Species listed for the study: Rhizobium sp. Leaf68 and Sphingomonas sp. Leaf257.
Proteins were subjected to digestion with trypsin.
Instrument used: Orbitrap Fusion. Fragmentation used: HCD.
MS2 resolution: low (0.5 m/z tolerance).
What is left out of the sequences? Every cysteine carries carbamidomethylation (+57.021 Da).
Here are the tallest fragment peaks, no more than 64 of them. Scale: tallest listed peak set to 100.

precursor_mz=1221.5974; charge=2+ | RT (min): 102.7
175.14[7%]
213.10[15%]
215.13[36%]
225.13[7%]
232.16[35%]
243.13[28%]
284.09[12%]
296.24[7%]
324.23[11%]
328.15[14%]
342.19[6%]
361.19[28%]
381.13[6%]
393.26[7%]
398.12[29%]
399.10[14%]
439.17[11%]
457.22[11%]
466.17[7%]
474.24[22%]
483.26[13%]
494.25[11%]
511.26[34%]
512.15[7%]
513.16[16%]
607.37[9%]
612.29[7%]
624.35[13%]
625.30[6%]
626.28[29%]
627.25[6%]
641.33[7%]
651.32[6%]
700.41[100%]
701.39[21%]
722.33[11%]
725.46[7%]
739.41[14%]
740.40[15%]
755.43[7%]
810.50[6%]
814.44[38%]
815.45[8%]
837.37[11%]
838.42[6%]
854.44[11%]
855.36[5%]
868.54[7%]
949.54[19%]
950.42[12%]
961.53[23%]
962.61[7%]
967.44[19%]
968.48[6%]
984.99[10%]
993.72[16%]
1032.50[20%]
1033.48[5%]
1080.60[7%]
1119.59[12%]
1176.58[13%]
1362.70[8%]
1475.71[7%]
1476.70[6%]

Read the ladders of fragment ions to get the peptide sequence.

The neutral mass of the precursor (m/z 1221.5974, 2+) is 2441.180 Da.

y ladder from the C-terminus, baseline water + proton = 19.018:
y1 175.14: +156.12 = R
y2 232.16: +57.02 = G
y3 361.19: +129.03 = E
y4 474.24: +113.05 = L/I
y6 700.41: +226.17 = a gap consistent with E + P, or L/I + L/I
y7 814.44: +114.03 = N
y8 961.53: +147.09 = F
y9 1032.50: +70.97 = A
y10 1119.59: +87.09 = S
y11 1176.58: +56.99 = G
y12 1362.70: +186.12 = W
y13 1475.71: +113.01 = L/I
What remains between the final y ion and the whole peptide (MH+)? 966.48 = a gap of unknown composition

b ions, from the N-terminus, starting at a proton (1.007):
b2 243.13: +242.12 = a gap consistent with E + L/I, or K/Q + N
b3 342.19: +99.06 = V
b4 457.22: +115.03 = D
b ion 740.40: +283.18 = a gap consistent with P + W
b ion 854.44: +114.04 = N
b ion 967.44: +113.00 = L/I
b ion 1080.60: +113.16 = L/I

Combined: (242.12 Da)VD(283.18 Da)NLLWGSAFN(226.17 Da)LEGR. These steps give only the mass of each gap. Read L as L or I.

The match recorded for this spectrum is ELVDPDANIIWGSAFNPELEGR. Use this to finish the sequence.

242.12: EL, 242.127 by calculation
283.18: PDA, 283.117 by calculation
226.17: PE, 226.095 by calculation
Its calculated mass is 2441.186 Da, and the precursor gives 2441.180.

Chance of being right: 0.99
Peak labels: {"y1": 175.14, "a2": 215.13, "b2-H2O": 225.13, "y2": 232.16, "b2": 243.13, "b3-H2O": 324.23, "b3": 342.19, "y3": 361.19, "b4-H2O": 439.17, "b4": 457.22, "y4": 474.24, "a6": 641.33, "b6-H2O": 651.32, "y6": 700.41, "y6 isotope": 701.39, "b7-H2O": 722.33, "b7": 740.40, "y7": 814.44, "y7 isotope": 815.45, "b8-NH3": 837.37, "b8-NH3 isotope": 838.42, "b8": 854.44, "b8 isotope": 855.36, "b9-H2O": 949.54, "y8": 961.53, "y8 isotope": 962.61, "b9": 967.44, "b9 isotope": 968.48, "y18 2+": 993.72, "y9": 1032.50, "y9 isotope": 1033.48, "b10": 1080.60, "y10": 1119.59, "y11": 1176.58, "y12": 1362.70, "y13": 1475.71, "y13 isotope": 1476.70}